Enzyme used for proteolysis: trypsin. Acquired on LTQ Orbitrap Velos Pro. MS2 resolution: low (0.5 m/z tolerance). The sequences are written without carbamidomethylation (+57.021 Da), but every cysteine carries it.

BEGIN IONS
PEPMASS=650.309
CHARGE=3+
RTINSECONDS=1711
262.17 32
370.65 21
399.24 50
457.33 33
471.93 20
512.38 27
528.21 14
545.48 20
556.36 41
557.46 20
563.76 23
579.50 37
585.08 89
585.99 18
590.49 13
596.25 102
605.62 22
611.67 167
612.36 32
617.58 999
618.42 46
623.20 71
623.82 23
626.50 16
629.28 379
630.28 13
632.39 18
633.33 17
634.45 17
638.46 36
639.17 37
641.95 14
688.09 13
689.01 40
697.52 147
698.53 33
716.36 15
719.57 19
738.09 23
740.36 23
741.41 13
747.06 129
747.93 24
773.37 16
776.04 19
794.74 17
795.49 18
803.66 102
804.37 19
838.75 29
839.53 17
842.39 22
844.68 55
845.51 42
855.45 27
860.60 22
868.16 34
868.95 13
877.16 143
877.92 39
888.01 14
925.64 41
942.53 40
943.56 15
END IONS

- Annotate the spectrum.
  262.17 y2, 399.24 y3, 457.33 b4, 471.93 y8^2, 512.38 y4, 556.36 b5, 557.46 b5+i, 585.08 y15^3, 596.25 b11-18^2, 611.67 y16-18^3 or y16-17^3, 617.58 y11^2 or y16^3, 697.52 y12^2, 740.36 y6, 741.41 y6+i, 747.06 y13^2, 803.66 y14^2, 844.68 b15^2, 855.45 y7, 860.60 b8, 877.16 y15^2, 942.53 y8, 943.56 y8+i

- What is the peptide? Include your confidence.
  VPM[Oxidation]LVCGSFSDNNLHSR (0.99)

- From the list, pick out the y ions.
  y2, y3, y4, y6, y7, y8, y12, y13, y14 and y15.

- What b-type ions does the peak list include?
  b4, b5, b8 and b15.

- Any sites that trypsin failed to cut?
  None.